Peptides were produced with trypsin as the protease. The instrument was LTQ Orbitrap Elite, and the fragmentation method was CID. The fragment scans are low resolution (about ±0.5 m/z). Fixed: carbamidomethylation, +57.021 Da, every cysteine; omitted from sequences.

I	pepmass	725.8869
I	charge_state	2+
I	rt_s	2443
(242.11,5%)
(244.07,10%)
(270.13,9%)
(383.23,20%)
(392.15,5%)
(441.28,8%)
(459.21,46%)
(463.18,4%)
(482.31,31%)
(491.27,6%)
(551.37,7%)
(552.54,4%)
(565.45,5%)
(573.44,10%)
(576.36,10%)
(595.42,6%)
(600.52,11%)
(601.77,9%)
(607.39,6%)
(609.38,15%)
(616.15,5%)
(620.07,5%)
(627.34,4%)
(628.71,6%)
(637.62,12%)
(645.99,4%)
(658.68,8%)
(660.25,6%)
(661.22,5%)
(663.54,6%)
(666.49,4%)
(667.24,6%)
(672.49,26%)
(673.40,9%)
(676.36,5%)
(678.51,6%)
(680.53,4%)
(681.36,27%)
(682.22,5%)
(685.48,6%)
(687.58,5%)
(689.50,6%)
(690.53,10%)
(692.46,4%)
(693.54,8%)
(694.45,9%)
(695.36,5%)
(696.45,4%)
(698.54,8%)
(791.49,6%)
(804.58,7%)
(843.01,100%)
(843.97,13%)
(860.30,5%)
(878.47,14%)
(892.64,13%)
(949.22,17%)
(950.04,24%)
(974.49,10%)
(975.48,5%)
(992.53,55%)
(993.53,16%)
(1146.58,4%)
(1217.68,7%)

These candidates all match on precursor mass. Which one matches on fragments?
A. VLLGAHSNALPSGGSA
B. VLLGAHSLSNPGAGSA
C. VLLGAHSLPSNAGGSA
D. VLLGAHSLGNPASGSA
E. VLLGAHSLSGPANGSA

The peptide is VLLGAHSLSNPGAGSA (B). Counting the matched b and y ions gives 9 for A, 16 for B, 12 for C, 13 for D and 14 for E.

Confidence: 99%
Peak labels:
383.23: b(4)
441.28: y(6)-18
459.21: y(6)
573.44: b(6)-18 or y(7)
609.38: b(13)^2
660.25: y(8)
676.36: y(15)^2
678.51: b(7)
681.36: b(15)^2
791.49: b(8)
860.30: y(10)
878.47: b(9)
974.49: b(10)-18
992.53: b(10)
993.53: b(10) isotope
1146.58: b(12)
1217.68: b(13)